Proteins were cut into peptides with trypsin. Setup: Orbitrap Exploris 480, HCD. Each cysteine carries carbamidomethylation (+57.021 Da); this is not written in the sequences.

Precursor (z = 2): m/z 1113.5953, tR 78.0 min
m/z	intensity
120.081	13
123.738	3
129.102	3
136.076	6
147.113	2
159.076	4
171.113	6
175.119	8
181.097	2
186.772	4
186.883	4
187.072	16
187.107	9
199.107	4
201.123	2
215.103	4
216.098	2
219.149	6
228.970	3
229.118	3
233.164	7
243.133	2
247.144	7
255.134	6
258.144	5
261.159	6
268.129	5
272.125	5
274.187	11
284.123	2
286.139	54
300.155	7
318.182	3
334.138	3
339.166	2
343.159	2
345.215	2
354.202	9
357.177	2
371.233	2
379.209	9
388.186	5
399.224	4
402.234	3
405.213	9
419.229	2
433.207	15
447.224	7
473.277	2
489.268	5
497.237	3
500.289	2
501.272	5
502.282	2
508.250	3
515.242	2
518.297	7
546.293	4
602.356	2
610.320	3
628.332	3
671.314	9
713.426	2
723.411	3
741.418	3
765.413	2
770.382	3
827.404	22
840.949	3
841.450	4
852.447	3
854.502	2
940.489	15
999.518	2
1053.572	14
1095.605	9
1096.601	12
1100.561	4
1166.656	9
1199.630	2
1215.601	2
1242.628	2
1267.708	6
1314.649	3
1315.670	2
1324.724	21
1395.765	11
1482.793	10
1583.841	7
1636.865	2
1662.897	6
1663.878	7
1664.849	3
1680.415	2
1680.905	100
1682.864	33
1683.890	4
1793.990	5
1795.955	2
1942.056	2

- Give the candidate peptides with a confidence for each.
  GEVFLPTSAGTLLLGVYEGFR, high, 99%

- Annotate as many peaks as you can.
  120.081 (F immonium) | 136.076 (Y immonium) | 159.076 (a(2)+) | 171.113 (int. LG) | 175.119 (y(1)+) | 181.097 (int. PT-H2O) | 187.072 (b(2)+) | 199.107 (int. PT) | 201.123 (int. EV-CO) | 216.098 (int. SAG) | 219.149 (int. VF-CO) | 229.118 (int. EV) | 233.164 (int. FL-CO) | 247.144 (int. VF) | 258.144 (a(3)+) | 261.159 (int. FL) | 268.129 (b(3)-H2O+) | 286.139 (b(3)+) | 334.138 (int. EGF) | 357.177 (int. PTSA) | 379.209 (y(3)+) | 399.224 (int. LPTS) | 405.213 (a(4)+) | 433.207 (b(4)+) | 489.268 (int. EVFL) | 508.250 (y(4)+) | 515.242 (int. PTSAGT) | 518.297 (a(5)+) | 546.293 (b(5)+) | 671.314 (y(5)+) | 770.382 (y(6)+) | 827.404 (y(7)+) | 840.949 (y(16)++) | 841.450 (y(16)++ iso1) | 940.489 (y(8)+) | 1053.572 (y(9)+) | 1166.656 (y(10)+) | 1267.708 (y(11)+) | 1324.724 (y(12)+) | 1395.765 (y(13)+) | 1482.793 (y(14)+) | 1583.841 (y(15)+) | 1662.897 (y(16)-H2O+) | 1663.878 (y(16)-NH3+) | 1680.905 (y(16)+) | 1793.990 (y(17)+)

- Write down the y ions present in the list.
  y1, y3, y4, y5, y6, y7, y8, y9, y10, y11, y12, y13, y14, y15, y16 and y17.

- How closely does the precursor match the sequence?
  theoretical_mz=1113.5939; error=+1.3 ppm.

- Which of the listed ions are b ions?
  b2, b3, b4 and b5.

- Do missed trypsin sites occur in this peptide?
  No site was missed.